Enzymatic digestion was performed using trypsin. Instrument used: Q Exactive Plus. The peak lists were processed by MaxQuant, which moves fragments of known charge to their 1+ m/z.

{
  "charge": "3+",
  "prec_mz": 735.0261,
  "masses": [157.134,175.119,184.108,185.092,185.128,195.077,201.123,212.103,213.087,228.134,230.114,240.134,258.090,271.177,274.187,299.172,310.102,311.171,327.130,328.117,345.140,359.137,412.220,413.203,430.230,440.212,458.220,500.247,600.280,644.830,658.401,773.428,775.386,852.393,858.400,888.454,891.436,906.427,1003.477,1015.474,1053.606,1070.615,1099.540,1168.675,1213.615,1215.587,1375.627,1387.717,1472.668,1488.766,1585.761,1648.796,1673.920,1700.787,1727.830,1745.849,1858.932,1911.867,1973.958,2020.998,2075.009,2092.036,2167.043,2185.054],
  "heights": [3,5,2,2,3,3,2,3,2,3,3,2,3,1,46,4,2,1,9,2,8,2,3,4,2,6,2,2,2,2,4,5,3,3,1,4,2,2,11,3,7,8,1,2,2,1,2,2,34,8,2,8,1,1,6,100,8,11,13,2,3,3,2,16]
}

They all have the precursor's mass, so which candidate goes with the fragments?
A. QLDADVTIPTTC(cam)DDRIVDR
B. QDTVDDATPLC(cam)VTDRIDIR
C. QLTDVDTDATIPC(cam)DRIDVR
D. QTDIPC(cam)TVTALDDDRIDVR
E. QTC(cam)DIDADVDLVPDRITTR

D, sequence QTDIPC(cam)TVTALDDDRIDVR. Count the b and y ions that match: 5 for A, 4 for B, 7 for C, 17 for D and 5 for E.

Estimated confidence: very high, 99%
Assignments: internal-AL-CO = 157.134, y1 = 175.119, internal-AL = 185.128, internal-TV = 201.123, b2-H2O = 212.103, b2-NH3 = 213.087, b2 = 230.114, internal-PC(cam) = 258.090, y2 = 274.187, b3-H2O = 327.130, b3-NH3 = 328.117, b3 = 345.140, internal-PC(cam)T = 359.137, a4 = 430.230, b4-H2O = 440.212, b4 = 458.220, internal-DDRI = 500.247, y11(2+) = 644.830, y5 = 658.401, y6 = 773.428, y7 = 888.454, y8 = 1003.477, y9-NH3 = 1099.540, y12 = 1387.717, y13 = 1488.766, y14 = 1648.796, y15-H2O = 1727.830, y15 = 1745.849, y16 = 1858.932, b17-H2O = 1911.867, y17 = 1973.958, y18 = 2075.009